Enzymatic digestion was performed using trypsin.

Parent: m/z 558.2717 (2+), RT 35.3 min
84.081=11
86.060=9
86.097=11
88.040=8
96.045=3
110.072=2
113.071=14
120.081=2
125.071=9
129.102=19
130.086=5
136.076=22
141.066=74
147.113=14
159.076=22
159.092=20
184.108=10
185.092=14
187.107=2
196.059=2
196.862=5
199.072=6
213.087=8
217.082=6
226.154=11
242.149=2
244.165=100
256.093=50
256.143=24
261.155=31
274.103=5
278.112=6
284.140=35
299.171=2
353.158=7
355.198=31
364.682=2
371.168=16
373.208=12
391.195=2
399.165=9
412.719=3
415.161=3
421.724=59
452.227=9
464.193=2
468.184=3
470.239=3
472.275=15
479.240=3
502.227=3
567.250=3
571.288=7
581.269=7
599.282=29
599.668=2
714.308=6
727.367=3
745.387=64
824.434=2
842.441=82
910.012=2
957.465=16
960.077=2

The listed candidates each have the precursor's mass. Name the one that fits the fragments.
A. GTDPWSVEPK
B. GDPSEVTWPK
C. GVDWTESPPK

It is A, GTDPWSVEPK.

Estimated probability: 99%
Assignments:
y1 +K: 147.11
y2 +P: 244.17
y3 +E: 373.21
y4 +V: 472.28
y6 +WS: 745.39
y7 +P: 842.44
y7²⁺: 421.72
y8 +D: 957.47
y8²⁺: 479.24
b2 +GT: 159.08
b3 +D: 274.10
y1-H2O: 129.10
y1-NH3: 130.09
y2-H2O: 226.15
y3-H2O: 355.20
y6-NH3²⁺: 364.68
y7-H2O: 824.43
y7-H2O²⁺: 412.72
b2-H2O: 141.07
b3-H2O: 256.09
DP-CO internal: 185.09
SV internal: 187.11
TD-H2O internal: 199.07
DP internal: 213.09
TD internal: 217.08
PW-CO internal: 256.14
PW internal: 284.14
DPW internal: 399.17
PWSV internal: 470.24
WSVE internal: 502.23
PWSVE internal: 599.28
imm K-NH3: 84.08
imm D: 88.04
imm W: 159.09